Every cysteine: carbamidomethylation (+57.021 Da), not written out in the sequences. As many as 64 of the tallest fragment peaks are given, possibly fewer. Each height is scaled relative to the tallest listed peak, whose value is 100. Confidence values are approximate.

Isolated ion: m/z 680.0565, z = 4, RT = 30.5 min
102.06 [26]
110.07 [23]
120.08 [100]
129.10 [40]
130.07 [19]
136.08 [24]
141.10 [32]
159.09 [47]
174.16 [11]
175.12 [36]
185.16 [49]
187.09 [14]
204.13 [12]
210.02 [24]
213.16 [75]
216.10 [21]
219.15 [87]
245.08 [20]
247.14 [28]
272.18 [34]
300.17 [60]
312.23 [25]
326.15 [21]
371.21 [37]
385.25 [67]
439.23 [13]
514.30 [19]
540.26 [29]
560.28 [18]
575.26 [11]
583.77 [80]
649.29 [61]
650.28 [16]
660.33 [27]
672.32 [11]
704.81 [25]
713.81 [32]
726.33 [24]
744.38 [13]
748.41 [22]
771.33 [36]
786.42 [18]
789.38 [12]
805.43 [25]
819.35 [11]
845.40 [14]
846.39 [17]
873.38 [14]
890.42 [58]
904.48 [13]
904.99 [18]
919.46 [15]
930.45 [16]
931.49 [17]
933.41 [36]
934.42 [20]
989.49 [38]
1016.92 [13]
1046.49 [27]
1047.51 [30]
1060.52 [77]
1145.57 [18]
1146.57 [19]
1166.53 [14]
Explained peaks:
175.12 → y1 +R
385.25 → y3 +PI
514.30 → y4 +E
748.41 → y6 +PH
805.43 → y7 +G
919.46 → y8 +N
540.26 → y9^2 +C
1166.53 → y10 +S
583.77 → y10^2
649.29 → y11^2 +M
713.81 → y12^2 +E
771.33 → y13^2 +D
1016.92 → y17^2
873.38 → y22^3
247.14 → b2 +VF
786.42 → b7
1047.51 → b9 +FN
575.26 → y10-NH3^2
704.81 → y12-H2O^2
219.15 → a2
245.08 → int. ED
326.15 → int. STH
439.23 → int. STHL
102.06 → immonium E
110.07 → immonium H
120.08 → immonium F
Best candidate: VFSTHLTFNEDEMSCNGPHEPIR
Assignment confidence: 0.99
Monoisotopic mass: 2716.2010 Da
Precursor error: -1.5 ppm
Intensity explained: 45%
Backbone bonds with an ion: 16 of 22
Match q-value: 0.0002
Likely interfering peptide: LWAVTENNEVGK, charge 2, m/z 680.35; its peaks: y2 204.13, b2 300.17, b3 371.21, y6 660.33, y7 789.38, y8 890.42, y9 989.49, y10 1060.52

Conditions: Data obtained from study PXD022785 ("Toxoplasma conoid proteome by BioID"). Sample: Toxoplasma gondii RH. Conditions of this sample: strain: RH Δku80 TATi; material: tachyzoites; treatment: biotin; dose: 150 µM; time: 24 h; medium: ED1 medium in human foreskin fibroblasts; extract: streptavidin pulldown. The sample was digested using trypsin. Instrument: Q Exactive.